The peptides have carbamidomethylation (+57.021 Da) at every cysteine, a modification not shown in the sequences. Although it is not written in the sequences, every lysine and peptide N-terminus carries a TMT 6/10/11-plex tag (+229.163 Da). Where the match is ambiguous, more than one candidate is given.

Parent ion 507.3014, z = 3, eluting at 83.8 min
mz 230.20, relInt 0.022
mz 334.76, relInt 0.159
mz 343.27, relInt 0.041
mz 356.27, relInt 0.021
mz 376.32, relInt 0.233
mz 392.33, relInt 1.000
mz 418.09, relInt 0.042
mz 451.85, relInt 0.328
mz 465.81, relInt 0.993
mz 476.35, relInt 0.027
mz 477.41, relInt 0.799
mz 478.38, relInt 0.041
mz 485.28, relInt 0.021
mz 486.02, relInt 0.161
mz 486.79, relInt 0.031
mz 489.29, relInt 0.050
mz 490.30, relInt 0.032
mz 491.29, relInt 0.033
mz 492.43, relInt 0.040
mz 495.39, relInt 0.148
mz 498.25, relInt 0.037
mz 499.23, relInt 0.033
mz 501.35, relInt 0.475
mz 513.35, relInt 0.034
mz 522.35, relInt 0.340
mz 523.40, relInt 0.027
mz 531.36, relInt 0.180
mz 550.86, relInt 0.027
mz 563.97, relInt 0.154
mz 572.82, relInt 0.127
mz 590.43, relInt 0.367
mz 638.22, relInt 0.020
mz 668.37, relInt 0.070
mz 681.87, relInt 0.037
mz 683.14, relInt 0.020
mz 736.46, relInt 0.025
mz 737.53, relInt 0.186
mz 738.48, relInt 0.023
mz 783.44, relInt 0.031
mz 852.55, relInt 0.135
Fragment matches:
- y1, 376.32
- y2, 477.41
- y3, 590.43
- y4, 737.53
- y5, 852.55
- y6++, 495.39
- b3, 531.36
- b4, 668.37
- b4++, 334.76
- b5, 783.44
- b5++, 392.33
- b6++, 465.81
- b7++, 522.35
- b8++, 572.82
- b8-H2O++, 563.97
- prec-H2O+++, 501.35
- y2 iso1, 478.38
- y4 iso1, 738.48
Top candidate: TSIHDFLTK - near certain
Elemental formula: C64[13C]8H116N14[15N]2O19 | Precursor error: +0.8 ppm | Share of listed intensity explained: 83% | Bonds covered: 6 of 8 | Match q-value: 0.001 | Source protein: Girdin (CCDC88A, Q3V6T2) | Position in protein: 1819-1827 | Residues the ladder does not order: T1-I3

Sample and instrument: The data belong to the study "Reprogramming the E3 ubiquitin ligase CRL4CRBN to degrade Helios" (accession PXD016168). Organism of origin: Homo sapiens. The proteins underwent trypsin digestion. Precursors were fragmented using CID; instrument: Orbitrap Fusion Lumos. Fragment m/z values are accurate only to about 0.5.